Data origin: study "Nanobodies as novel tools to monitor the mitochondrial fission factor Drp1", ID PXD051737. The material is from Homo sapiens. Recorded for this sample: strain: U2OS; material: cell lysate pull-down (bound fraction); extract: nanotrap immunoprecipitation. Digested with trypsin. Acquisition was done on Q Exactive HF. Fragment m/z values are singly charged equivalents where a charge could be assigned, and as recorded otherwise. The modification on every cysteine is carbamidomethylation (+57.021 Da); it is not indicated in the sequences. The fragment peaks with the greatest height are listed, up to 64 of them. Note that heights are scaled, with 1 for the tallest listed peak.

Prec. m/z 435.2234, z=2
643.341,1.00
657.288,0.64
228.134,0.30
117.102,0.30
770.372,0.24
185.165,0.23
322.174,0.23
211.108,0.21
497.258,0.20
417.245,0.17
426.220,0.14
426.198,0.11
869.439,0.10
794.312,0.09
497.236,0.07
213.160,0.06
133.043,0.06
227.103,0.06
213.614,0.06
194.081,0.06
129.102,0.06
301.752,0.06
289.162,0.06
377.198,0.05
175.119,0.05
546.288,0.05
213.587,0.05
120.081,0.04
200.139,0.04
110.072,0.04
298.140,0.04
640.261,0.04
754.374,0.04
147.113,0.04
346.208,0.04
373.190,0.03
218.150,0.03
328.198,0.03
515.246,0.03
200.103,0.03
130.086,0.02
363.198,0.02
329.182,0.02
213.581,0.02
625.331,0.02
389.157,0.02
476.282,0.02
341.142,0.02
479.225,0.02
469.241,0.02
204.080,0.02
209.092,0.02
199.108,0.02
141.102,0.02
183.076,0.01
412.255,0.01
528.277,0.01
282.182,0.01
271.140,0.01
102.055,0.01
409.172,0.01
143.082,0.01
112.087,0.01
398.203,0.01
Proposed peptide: VLCAHGGR (99%)
Modified residues: only the fixed ones; Elemental formula: C35H60N14O10S; Theoretical neutral mass: 868.4338 Da; Intensity explained: 35%; Bond coverage: 6 of 7; Source protein: Zinc finger CCCH-type antiviral protein 1-like (ZC3HAV1L, Q96H79); Position in protein: 13-20; Taxon: Homo sapiens; Measured neutral mass: 868.432 Da; Order not shown by the fragments: none
What each peak is: 110.072: imm H, 112.087: imm R-NH3, 133.043: imm C(cam), 175.119: y_1, 185.165: a_2, 213.160: b_2, 213.614: y_4 2+, 289.162: y_3, 373.190: b_3, 426.220: y_4, 497.258: y_5, 640.261: y_6-NH3, 657.288: y_6, 770.372: y_7, 869.439: prec